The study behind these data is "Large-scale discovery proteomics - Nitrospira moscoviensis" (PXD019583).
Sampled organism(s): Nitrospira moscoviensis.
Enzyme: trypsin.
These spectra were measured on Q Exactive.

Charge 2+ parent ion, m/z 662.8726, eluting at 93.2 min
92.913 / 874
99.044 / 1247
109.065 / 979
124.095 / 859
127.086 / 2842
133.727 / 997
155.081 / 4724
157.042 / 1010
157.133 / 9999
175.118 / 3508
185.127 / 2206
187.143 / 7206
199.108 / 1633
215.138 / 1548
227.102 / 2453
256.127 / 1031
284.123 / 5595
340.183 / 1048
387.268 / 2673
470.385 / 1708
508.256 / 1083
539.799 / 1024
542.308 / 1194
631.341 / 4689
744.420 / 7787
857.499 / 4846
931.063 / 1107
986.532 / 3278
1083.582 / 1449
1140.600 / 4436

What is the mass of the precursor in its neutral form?
The expression (m/z − 1.00728) × 2 evaluates to 1323.731 Da.

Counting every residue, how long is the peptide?
The peptide has 12 residues.

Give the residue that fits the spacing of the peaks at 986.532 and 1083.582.
The gap is 97.050, which matches proline (P), residue mass 97.053.

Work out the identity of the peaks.
y1 175.12, y3 387.27, y5 631.34, y6 744.42, y7 857.50, y8 986.53, y9 1083.58, y9^2 542.31, y10 1140.60, b2 185.13, a2 157.13, int. GP-CO 127.09, int. GP 155.08, int. PE-CO 199.11, int. PE 227.10, int. GPE 284.12, int. PEI 340.18

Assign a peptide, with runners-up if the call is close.
AIGPEILEDLVR
Confidence in the match: almost certain, 99%
Next best: none

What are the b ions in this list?
b2.

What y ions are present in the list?
y1, y3, y5, y6, y7, y8, y9 and y10.